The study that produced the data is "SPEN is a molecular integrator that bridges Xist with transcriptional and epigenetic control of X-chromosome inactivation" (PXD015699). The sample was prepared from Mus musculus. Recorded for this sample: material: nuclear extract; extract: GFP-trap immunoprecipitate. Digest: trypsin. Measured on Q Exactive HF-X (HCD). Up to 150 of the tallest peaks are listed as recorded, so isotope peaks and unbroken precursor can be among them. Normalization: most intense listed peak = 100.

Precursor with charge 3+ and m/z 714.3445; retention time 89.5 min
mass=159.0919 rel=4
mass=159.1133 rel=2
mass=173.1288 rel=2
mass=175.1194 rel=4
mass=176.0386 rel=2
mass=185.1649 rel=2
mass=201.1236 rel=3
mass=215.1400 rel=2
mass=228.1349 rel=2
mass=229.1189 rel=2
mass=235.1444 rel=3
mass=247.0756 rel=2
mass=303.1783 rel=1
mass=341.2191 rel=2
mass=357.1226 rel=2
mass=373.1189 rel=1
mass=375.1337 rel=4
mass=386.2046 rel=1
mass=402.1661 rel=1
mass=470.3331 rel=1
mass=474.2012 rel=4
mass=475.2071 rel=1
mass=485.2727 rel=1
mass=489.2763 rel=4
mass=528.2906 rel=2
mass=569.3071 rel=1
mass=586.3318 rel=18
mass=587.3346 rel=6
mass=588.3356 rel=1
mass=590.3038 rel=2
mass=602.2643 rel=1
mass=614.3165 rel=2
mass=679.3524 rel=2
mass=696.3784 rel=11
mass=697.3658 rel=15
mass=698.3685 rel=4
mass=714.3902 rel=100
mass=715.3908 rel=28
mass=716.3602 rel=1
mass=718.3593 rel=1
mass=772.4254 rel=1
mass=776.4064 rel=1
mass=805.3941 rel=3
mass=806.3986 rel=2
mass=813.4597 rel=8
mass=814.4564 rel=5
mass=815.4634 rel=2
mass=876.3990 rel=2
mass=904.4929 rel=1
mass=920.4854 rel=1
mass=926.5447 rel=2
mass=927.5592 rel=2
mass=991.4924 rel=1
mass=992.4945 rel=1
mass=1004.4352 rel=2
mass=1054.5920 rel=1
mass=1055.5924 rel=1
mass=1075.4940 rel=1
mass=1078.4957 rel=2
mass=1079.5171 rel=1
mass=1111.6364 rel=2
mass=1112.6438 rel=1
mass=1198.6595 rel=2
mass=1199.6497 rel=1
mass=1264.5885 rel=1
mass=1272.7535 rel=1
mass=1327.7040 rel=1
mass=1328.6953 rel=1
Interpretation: GSGQGTIYLWSWSQTWAGR
Match confidence: 90%
Theoretical neutral mass: 2140.0126 Da | Matched intensity: 7% | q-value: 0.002 | Protein: Leucine-rich repeat and WD repeat-containing protein 1 (LRWD1, Q8BUI3) | Location: 517-535 | Precursor neutral mass: 2140.012 Da
Peak labels: 159.0919 -> W immonium, 175.1194 -> y1, 303.1783 -> y3, 590.3038 -> y5, 718.3593 -> y6, 805.3941 -> y7, 806.3986 -> y7 iso1, 1078.4957 -> y9, 1264.5885 -> y10